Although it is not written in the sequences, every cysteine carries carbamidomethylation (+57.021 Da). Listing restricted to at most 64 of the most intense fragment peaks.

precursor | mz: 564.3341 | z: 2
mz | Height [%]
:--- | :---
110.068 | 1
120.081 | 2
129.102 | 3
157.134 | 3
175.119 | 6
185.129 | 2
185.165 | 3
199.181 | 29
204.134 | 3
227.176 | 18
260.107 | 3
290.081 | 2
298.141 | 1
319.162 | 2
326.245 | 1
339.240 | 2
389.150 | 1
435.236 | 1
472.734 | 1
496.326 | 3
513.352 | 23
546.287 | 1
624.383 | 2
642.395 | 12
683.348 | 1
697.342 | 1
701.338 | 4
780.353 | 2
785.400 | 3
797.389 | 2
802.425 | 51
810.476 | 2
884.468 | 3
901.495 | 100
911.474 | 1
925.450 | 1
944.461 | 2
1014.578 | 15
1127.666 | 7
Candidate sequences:
- IIVCEPLKR: 0.99
PTMs: only the fixed ones; Formula: C50H90N14O13S; Precursor error: +0.4 ppm; Share of listed intensity explained: 88%; Cleavages seen: 6 of 8; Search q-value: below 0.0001; Order taken from the database: P6-K8
Annotation:
| m/z | ion |
|---|---|
| 175.119 | y1 |
| 199.181 | a2 |
| 227.176 | b2 |
| 260.107 | VC internal |
| 290.081 | CE internal |
| 326.245 | b3 |
| 339.240 | PLK internal |
| 389.150 | VCE internal |
| 496.326 | y4-NH3 |
| 513.352 | y4 |
| 624.383 | y5-H2O |
| 642.395 | y5 |
| 785.400 | y6-NH3 |
| 802.425 | y6 |
| 884.468 | y7-NH3 |
| 901.495 | y7 |
| 1014.578 | y8 |
| 1127.666 | prec |

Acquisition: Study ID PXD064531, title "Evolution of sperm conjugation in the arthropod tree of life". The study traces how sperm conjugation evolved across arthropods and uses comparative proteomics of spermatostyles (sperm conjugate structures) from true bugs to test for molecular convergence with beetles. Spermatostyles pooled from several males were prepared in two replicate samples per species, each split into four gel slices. Experimental condition: organism: Cuerna striata; material: spermatostyles (pooled from several males); extract: SDS-PAGE gel slice, in-gel tryptic digest; fraction: gel slice 2. Protease: trypsin. What were the spectra measured on? Orbitrap Fusion Lumos.